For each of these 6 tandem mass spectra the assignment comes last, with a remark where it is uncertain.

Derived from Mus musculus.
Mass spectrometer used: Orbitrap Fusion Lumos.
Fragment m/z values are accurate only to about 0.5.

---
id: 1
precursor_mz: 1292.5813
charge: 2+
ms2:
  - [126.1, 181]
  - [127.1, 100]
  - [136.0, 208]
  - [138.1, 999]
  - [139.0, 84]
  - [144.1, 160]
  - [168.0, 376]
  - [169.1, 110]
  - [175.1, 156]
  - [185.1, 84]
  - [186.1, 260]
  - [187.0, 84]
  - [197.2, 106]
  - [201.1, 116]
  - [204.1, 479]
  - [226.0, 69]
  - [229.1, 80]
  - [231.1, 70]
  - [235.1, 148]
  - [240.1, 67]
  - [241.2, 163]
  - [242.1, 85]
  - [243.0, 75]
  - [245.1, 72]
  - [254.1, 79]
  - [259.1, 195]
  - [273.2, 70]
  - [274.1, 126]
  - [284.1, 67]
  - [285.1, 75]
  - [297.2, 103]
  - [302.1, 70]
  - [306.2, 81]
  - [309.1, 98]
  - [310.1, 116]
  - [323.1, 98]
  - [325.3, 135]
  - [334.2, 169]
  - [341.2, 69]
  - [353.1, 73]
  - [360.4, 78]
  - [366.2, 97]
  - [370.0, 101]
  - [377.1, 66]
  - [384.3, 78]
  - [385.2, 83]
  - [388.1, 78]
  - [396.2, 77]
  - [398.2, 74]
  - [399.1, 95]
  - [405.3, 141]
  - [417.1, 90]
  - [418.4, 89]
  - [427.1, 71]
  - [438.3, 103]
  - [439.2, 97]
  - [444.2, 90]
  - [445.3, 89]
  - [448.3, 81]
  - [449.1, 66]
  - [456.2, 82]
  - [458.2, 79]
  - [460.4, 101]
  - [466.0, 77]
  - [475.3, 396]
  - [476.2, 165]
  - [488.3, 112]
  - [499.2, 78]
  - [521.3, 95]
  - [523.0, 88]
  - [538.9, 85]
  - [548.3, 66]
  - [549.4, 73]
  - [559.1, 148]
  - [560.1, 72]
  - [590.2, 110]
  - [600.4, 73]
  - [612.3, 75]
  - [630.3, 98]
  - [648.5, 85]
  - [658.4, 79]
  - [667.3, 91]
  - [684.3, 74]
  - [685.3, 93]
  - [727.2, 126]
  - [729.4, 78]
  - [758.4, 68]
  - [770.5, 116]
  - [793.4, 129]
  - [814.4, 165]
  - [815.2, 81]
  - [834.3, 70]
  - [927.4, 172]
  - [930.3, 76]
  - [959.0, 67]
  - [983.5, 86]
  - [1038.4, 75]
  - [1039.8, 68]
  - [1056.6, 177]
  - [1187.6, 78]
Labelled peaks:
mz,ion
136.0,immonium Y
175.1,y1
273.2,y2-NH3
306.2,a3
334.2,b3
405.3,b4
448.3,a5
475.3,y4
476.2,b5
590.2,y5
630.3,b7-H2O
648.5,b7
727.2,y6
729.4,b8-H2O
770.5,y14-H3PO4++
814.4,y7
815.2,y7 isotope
927.4,y8
1038.4,y9-H2O
Best hit: GLYAAATVISSPS(+79.97)TEELSHDQGDR
Confidence in the match: very low
Not ruled out: GLYAAATVISS(+79.97)PSTEELSHDQGDR [very low]; GLYAAATVISSPST(+79.97)EELSHDQGDR [very low]; GLYAAATVIS(+79.97)SPSTEELSHDQGDR [very low]
The fragments leave the site open.
Protein match: Rap guanine nucleotide exchange factor 2 (Rapgef2, Q8CHG7)

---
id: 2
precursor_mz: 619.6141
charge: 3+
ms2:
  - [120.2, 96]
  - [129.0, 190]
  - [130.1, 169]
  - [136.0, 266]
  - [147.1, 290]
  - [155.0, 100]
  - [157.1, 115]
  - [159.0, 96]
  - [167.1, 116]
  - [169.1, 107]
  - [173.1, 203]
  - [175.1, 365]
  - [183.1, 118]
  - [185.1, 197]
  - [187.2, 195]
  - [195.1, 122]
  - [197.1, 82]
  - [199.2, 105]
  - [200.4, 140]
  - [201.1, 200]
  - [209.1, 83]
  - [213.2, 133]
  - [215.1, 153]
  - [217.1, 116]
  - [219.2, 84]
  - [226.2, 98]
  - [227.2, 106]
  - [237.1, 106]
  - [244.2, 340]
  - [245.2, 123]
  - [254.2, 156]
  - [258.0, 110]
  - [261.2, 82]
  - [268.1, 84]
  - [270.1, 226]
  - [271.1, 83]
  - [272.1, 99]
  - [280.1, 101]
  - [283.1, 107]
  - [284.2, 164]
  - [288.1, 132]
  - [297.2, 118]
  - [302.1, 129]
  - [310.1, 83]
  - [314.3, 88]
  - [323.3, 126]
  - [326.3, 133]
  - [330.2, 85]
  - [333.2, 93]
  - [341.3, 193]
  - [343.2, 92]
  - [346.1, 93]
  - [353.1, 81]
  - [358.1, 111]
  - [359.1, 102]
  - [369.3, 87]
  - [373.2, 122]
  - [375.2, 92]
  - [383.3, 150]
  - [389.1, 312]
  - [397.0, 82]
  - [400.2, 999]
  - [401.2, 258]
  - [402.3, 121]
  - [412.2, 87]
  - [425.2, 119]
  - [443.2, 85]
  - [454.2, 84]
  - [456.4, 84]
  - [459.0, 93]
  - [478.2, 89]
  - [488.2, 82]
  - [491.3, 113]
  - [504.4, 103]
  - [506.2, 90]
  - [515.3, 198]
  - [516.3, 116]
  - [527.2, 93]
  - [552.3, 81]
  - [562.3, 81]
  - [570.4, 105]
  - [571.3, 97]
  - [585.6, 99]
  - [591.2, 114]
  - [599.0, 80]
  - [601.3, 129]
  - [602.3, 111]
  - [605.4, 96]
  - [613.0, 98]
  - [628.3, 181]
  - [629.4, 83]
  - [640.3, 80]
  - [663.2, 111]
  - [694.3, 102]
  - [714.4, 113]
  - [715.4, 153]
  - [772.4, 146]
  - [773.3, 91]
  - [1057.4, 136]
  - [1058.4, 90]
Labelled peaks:
mz,ion
147.1,a2
157.1,y1-H2O or b2-H2O
175.1,y1 or b2
270.1,b3-H2O
288.1,b3
400.2,y3
401.2,y3 isotope
488.2,b5
515.3,y4
628.3,y5
629.4,y5 isotope
715.4,y6
772.4,y7
773.3,y7 isotope
Best hit: SSLAETLDS(+79.97)TGSLDPQR
Confidence in the match: low
Not ruled out: SSLAETLDST(+79.97)GSLDPQR [very low]; SSLAET(+79.97)LDSTGSLDPQR [very low]
The fragments leave the site open.
Protein match: Solute carrier family 23 member 2 (Slc23a2, Q9EPR4)

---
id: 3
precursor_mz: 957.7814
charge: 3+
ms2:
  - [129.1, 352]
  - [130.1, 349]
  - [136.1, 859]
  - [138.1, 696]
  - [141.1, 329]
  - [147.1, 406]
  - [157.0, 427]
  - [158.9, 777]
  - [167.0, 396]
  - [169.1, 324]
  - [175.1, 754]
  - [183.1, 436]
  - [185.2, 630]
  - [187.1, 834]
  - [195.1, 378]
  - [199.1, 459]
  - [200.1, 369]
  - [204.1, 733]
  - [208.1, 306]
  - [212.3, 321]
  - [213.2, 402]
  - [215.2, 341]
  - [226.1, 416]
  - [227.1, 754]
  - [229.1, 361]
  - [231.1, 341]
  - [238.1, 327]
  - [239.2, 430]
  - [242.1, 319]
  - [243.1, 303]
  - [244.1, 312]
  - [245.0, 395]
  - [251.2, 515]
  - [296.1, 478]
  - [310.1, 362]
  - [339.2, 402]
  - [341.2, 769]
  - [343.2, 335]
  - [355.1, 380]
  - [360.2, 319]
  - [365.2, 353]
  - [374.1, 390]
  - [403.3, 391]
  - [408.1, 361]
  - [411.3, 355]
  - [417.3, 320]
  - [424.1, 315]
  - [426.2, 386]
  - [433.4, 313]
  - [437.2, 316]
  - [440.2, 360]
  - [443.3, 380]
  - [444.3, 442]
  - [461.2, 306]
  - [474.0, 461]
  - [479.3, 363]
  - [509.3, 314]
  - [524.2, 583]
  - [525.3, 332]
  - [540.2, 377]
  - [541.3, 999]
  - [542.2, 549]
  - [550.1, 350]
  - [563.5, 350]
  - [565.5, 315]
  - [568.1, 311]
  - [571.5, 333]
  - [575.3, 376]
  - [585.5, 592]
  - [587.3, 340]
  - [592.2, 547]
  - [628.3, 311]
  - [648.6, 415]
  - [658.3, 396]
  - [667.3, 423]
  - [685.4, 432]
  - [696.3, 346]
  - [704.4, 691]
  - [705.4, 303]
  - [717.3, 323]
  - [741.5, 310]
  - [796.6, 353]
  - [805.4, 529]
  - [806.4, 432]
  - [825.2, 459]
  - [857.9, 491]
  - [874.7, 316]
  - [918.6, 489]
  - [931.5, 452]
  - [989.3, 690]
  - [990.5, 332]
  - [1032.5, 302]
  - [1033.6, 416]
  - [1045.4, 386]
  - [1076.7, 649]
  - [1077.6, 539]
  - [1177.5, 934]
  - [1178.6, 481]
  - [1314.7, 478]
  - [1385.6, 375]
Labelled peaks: no assignments
Best hit: no confident match

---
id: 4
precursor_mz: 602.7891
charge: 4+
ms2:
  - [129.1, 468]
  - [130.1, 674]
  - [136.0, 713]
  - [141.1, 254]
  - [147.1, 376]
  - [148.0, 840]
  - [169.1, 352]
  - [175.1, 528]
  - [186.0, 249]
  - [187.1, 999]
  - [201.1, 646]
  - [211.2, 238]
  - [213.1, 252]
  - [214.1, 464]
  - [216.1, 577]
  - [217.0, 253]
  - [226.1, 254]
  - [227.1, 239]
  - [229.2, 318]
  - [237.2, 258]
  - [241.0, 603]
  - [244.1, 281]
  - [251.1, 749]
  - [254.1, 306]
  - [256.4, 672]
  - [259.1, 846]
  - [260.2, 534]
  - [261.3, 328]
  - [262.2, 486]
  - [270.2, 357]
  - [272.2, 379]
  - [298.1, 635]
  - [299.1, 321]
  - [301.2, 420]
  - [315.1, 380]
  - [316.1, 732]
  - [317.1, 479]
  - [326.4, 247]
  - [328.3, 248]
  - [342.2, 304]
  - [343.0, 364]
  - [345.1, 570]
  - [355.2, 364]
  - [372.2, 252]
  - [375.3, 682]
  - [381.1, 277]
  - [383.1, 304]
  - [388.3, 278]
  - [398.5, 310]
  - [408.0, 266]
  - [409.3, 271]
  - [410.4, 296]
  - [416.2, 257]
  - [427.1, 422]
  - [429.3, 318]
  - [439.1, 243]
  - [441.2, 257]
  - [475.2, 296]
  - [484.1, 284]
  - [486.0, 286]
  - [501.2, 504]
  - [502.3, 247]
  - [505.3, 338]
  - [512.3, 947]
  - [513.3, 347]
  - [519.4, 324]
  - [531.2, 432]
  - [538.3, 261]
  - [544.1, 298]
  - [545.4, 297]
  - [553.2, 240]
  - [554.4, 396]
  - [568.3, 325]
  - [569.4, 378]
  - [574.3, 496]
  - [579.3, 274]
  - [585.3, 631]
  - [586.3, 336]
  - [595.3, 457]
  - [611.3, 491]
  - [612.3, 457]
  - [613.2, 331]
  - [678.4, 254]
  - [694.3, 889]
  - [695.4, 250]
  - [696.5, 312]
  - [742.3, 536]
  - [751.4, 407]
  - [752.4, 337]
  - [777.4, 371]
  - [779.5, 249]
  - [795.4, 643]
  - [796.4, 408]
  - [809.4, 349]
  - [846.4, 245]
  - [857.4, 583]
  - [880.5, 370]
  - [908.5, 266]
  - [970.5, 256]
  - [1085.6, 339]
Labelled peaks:
mz,ion
136.0,immonium Y
169.1,a2
175.1,y1
244.1,y2-H2O
262.2,y2
375.3,y3
486.0,y8++
512.3,y4
513.3,y4 isotope
545.4,b9++
579.3,b5
611.3,y5
694.3,b6
695.4,b6 isotope
742.3,y6
795.4,b7
796.4,b7 isotope
857.4,y7
908.5,b8
970.5,y8
1085.6,y9
Best hit: VPRPEDTLT(+79.97)YADLDMVHLSR
Confidence in the match: moderate
Not ruled out: VPRPEDTLTY(+79.97)ADLDMVHLSR [very low]
The fragments leave the site open.
Protein match: Tyrosine-protein phosphatase non-receptor type substrate 1 (Sirpa, P97797)

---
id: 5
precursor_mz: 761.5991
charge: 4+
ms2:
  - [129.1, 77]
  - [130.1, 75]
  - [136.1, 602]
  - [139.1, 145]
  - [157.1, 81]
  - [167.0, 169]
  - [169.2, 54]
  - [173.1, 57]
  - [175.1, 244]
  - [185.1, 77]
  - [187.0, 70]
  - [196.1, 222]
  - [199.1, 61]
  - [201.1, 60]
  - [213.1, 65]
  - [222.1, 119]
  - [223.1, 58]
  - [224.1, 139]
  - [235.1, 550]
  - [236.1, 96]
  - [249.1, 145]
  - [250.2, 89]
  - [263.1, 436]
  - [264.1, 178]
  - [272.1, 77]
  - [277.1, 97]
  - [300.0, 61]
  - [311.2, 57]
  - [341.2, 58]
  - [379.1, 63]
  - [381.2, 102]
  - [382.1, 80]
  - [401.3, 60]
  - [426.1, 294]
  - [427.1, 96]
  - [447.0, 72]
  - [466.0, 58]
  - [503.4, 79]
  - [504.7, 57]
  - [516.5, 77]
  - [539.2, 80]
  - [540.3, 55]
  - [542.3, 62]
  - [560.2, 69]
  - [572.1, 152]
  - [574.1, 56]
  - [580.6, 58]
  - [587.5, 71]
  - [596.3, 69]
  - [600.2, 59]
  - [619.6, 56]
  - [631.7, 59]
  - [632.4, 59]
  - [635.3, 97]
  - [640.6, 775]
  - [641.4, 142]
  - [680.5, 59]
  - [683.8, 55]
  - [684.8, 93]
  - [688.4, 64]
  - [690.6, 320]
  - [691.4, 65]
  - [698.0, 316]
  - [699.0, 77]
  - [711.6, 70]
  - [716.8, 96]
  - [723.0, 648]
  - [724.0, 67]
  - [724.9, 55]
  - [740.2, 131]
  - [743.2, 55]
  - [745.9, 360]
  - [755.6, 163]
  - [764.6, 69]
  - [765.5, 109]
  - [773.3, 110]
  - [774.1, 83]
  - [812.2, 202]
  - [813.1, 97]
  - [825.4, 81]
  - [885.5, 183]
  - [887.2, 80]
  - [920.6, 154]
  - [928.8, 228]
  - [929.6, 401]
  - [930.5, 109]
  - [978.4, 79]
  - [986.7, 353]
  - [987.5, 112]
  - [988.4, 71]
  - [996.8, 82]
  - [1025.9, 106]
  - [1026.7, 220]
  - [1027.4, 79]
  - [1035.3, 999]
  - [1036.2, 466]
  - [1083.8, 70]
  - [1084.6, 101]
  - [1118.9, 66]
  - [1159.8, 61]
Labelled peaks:
mz,ion
136.1,immonium Y
157.1,y1-H2O
175.1,y1
235.1,a2
263.1,b2
401.3,y3
426.1,b3
427.1,b3 isotope
539.2,b4
572.1,y9++
635.3,y5
640.6,y10++
690.6,y17+++
698.0,y11++
723.0,y18+++
745.9,y19-H3PO4+++ or b19-H2O+++
755.6,y12++
773.3,y6-H2O
812.2,y13++ or y20+++
825.4,b14++
885.5,y14++
928.8,y15++
986.7,y16++
1027.4,b18-H3PO4++
1035.3,y17++
Best hit: DFYLATS(+79.97)PPDSFLDDHHLTRPHPER
Confidence in the match: moderate
Not ruled out: DFYLAT(+79.97)SPPDSFLDDHHLTRPHPER [very low]
The fragments leave the site open.
Protein match: 5'-AMP-activated protein kinase catalytic subunit alpha-1 (Prkaa1, Q5EG47)

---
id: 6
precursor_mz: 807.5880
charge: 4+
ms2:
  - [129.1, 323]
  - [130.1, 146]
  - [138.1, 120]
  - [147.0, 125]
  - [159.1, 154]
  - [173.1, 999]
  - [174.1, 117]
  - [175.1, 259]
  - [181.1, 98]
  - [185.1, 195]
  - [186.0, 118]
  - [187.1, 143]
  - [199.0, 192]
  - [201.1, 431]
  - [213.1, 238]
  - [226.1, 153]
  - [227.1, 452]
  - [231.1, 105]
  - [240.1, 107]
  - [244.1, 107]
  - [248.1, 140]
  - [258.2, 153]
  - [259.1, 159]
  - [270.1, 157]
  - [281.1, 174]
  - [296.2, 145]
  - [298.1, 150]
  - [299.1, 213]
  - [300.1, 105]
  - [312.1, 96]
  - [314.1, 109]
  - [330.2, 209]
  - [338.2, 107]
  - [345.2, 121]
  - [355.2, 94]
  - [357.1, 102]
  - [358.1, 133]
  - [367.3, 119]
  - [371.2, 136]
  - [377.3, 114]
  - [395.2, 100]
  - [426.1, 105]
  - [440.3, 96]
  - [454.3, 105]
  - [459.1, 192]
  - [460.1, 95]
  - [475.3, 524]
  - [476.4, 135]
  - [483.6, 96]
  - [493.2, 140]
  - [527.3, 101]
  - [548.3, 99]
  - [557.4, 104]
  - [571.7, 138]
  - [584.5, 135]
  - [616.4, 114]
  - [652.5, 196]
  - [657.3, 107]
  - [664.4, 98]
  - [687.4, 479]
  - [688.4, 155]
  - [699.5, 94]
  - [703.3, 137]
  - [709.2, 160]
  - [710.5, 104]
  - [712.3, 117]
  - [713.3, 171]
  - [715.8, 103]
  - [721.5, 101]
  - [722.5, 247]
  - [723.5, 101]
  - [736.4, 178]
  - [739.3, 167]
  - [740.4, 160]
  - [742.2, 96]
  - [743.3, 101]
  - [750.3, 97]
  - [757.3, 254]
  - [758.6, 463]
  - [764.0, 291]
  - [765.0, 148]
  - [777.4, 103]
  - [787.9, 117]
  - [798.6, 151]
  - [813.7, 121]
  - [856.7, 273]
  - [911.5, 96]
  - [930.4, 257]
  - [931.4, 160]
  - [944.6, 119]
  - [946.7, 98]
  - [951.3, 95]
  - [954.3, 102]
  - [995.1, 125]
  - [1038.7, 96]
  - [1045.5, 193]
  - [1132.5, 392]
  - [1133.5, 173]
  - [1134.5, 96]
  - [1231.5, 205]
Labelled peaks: no assignments
Best hit: unidentified